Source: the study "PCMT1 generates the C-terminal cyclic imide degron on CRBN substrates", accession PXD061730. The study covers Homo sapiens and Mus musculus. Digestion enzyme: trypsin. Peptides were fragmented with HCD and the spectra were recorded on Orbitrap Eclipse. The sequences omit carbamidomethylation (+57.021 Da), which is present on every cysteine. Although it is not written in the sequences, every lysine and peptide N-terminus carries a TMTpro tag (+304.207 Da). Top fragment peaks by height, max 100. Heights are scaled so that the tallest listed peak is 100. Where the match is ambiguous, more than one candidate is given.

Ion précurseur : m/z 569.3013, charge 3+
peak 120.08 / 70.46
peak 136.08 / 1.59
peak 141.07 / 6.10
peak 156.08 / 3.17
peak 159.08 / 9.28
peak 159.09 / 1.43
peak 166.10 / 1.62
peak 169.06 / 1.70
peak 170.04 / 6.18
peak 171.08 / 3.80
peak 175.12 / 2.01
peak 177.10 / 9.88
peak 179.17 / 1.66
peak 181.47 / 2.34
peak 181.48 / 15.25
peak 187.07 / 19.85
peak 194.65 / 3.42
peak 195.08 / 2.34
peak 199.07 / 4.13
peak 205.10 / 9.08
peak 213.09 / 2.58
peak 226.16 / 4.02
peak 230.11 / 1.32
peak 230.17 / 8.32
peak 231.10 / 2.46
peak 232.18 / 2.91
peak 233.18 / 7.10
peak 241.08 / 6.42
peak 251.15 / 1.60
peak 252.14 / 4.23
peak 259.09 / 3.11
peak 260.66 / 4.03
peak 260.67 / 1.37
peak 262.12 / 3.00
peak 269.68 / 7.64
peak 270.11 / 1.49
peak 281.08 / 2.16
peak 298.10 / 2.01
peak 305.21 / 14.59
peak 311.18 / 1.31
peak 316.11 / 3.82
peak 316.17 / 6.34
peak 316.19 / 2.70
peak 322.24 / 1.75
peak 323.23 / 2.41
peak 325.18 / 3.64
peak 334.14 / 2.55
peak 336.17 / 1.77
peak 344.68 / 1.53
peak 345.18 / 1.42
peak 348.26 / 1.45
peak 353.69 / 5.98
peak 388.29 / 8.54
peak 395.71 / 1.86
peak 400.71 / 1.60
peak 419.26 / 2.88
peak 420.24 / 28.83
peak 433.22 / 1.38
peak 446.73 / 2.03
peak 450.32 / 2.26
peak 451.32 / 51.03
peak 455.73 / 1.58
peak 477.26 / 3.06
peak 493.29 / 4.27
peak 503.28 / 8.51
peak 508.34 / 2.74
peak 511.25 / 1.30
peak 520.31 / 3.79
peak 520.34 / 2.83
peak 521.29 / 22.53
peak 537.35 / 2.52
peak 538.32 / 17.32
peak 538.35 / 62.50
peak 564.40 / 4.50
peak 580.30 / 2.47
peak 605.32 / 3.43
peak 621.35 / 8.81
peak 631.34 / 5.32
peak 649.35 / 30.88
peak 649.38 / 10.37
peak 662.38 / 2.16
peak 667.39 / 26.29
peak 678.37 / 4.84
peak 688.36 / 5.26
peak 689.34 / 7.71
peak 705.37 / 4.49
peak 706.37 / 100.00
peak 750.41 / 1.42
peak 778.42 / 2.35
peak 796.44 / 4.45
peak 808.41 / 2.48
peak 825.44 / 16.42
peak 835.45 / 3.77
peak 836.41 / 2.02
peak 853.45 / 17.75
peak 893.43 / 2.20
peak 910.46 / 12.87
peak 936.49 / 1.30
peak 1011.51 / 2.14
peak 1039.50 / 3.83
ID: DTQGFGEESK (very strong, 99%)
Chemical formula: C61[13C]14H118N14[15N]4O26
Precursor mass error: +0.3 ppm
Cleavages seen: 8 of 9
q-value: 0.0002
Precursor neutral mass: 1704.882 Da
Order not shown by the fragments: F5-G6
Peak identities:
* 120.08 = imm F
* 159.08 = int GE-CO
* 169.06 = int GE-H2O
* 177.10 = int GF-CO
* 187.07 = int GE
* 205.10 = int GF
* 226.16 = y1^2
* 230.11 = int TQ
* 231.10 = int EE-CO
* 241.08 = int EE-H2O
* 259.09 = int EE
* 260.67 = y2-H2O^2
* 262.12 = int GFG
* 269.68 = y2^2
* 298.10 = int GEE-H2O
* 305.21 = intact tag
* 316.11 = int GEE
* 334.14 = int FGE
* 420.24 = b1
* 451.32 = y1
* 493.29 = a2
* 503.28 = b2-H2O
* 520.34 = y2-H2O
* 521.29 = b2
* 538.35 = y2
* 621.35 = a3
* 631.34 = b3-H2O
* 649.35 = b3
* 649.38 = y3-H2O
* 667.39 = y3
* 678.37 = a4
* 688.36 = b4-H2O
* 689.34 = b4-NH3
* 706.37 = b4
* 778.42 = y4-H2O
* 796.44 = y4
* 835.45 = y5-H2O
* 836.41 = b5-NH3
* 853.45 = precursor^2
* 893.43 = b6-NH3
* 910.46 = b6
* 1011.51 = a7
* 1039.50 = b7